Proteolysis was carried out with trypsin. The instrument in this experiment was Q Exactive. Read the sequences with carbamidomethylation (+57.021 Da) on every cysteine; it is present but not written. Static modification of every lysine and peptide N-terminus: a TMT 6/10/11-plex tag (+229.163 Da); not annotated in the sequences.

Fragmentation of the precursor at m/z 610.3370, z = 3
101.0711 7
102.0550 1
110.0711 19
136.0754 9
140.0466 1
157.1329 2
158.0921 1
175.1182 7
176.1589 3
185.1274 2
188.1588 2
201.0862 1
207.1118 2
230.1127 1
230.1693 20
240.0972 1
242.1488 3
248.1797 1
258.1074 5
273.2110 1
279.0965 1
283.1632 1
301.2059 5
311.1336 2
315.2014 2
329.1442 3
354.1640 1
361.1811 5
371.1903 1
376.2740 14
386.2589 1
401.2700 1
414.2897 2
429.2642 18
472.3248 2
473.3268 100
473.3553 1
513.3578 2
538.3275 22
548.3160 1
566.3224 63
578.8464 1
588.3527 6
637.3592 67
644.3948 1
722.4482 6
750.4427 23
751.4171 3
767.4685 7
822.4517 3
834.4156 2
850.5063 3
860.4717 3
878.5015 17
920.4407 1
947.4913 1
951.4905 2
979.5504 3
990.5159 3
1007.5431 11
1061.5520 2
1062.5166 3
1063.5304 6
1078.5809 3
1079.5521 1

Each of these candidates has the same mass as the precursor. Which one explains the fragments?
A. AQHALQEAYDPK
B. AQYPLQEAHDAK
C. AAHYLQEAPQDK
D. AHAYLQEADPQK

AQHALQEAYDPK, labeled A. Matched b and y ions by option: 15 for A, 3 for B, 2 for C and 2 for D.

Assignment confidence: very strong, 99%
Annotated peaks: {"101.0711": "imm(Q)", "102.0550": "imm(E)", "110.0711": "imm(H)", "136.0754": "imm(Y)", "157.1329": "int AL-CO", "185.1274": "int AL", "201.0862": "int EA", "230.1127": "int QE-CO", "230.1693": "whole tag", "240.0972": "int QE-H2O", "242.1488": "int LQ", "258.1074": "int QE", "273.2110": "a1", "279.0965": "int YD", "301.2059": "b1", "311.1336": "int QEA-H2O", "329.1442": "int QEA", "371.1903": "int LQE", "376.2740": "y1", "401.2700": "a2", "429.2642": "b2", "473.3268": "y2", "538.3275": "a3", "548.3160": "b3-H2O", "566.3224": "b3", "588.3527": "y3", "637.3592": "b4", "722.4482": "a5", "750.4427": "b5", "751.4171": "y4", "822.4517": "y5", "850.5063": "a6", "878.5015": "b6", "951.4905": "y6", "979.5504": "a7", "990.5159": "b7-NH3", "1007.5431": "b7", "1061.5520": "b8-NH3", "1062.5166": "y7-NH3", "1078.5809": "b8", "1079.5521": "y7"}